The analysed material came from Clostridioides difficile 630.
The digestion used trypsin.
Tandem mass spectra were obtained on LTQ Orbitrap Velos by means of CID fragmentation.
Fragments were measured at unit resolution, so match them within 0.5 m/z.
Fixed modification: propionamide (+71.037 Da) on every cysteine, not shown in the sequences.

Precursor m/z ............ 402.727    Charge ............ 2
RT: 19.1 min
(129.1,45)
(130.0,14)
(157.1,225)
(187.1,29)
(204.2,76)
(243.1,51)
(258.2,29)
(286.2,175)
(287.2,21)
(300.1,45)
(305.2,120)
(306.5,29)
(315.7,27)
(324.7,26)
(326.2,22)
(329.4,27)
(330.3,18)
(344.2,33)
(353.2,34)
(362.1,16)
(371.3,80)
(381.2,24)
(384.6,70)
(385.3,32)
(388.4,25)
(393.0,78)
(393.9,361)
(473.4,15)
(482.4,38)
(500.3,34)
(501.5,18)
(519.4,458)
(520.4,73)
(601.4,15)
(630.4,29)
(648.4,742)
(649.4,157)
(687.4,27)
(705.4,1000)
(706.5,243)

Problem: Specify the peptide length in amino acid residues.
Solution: Its length is 8 residues.

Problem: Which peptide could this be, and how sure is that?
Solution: VGELTTGK, confident, 99%

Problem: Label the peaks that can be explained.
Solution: {"157.1": "b2", "187.1": "y2-NH3", "204.2": "y2", "258.2": "a3", "286.2": "b3", "305.2": "y3", "324.7": "y6^2", "353.2": "y7^2", "371.3": "a4", "381.2": "b4-H2O", "393.9": "p-H2O^2", "482.4": "b5-H2O", "500.3": "b5", "519.4": "y5", "520.4": "y5 M+1", "601.4": "b6", "648.4": "y6", "649.4": "y6 M+1", "687.4": "y7-H2O", "705.4": "y7", "706.5": "y7 M+1"}